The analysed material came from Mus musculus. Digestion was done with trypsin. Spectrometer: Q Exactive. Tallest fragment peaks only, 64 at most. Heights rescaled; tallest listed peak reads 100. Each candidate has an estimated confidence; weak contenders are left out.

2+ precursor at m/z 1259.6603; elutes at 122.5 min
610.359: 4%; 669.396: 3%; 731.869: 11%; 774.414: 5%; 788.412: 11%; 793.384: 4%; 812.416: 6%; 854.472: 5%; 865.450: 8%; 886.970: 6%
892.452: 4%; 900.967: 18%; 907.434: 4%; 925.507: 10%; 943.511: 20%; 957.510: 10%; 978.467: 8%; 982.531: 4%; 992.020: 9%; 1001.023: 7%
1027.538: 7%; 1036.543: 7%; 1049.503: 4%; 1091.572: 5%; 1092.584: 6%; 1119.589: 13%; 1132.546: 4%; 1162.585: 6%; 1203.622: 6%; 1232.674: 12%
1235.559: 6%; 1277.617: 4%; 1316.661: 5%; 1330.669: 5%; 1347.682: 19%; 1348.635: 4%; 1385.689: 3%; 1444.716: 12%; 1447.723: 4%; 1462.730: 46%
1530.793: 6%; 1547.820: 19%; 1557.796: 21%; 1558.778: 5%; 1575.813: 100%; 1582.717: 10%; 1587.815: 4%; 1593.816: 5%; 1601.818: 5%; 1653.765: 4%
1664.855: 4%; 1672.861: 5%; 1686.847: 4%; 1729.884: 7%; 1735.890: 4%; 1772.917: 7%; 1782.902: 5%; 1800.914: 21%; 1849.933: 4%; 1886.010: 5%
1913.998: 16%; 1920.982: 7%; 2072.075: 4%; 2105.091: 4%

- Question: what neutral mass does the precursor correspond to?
  By the relation M = (m/z − 1.00728) × 2, M is 2517.306 Da.

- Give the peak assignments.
  b7 669.40
b15²⁺ 731.87
b16²⁺ 788.41
b9 854.47
b18²⁺ 865.45
b19-NH3²⁺ 892.45
b19²⁺ 900.97
b10 925.51
y10 943.51
b20²⁺ 957.51
b11 982.53
b21-H2O²⁺ 992.02
b21²⁺ 1001.02
b22-H2O²⁺ 1027.54
b22²⁺ 1036.54
b12 1119.59
b13 1232.67
b14-NH3 1330.67
b15-H2O 1444.72
b15 1462.73
a16 1547.82
b16-H2O 1557.80
b16-NH3 1558.78
b16 1575.81
y16 1593.82
y17 1664.86
b17 1672.86
b18 1729.88
y18 1735.89
b19-H2O 1782.90
b19 1800.91
y19 1849.93
a20 1886.01
b20 1914.00
y20 1920.98
b22 2072.08
y22 2105.09

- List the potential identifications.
  KVADALANAAGHLDDLPGALSALSDL
Reliability: 99%

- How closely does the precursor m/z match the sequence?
  The deviation from the calculated m/z of 1259.6610 is -0.6 ppm.

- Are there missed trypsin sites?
  Number missed: 1, directly after K1.

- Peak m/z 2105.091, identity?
  mz=2105.091; ion=y22; description=the last 22 residues (ALANAAGHLDDLPGALSALSDL), charge 1+

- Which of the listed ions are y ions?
  y10, y16, y17, y18, y19, y20 and y22.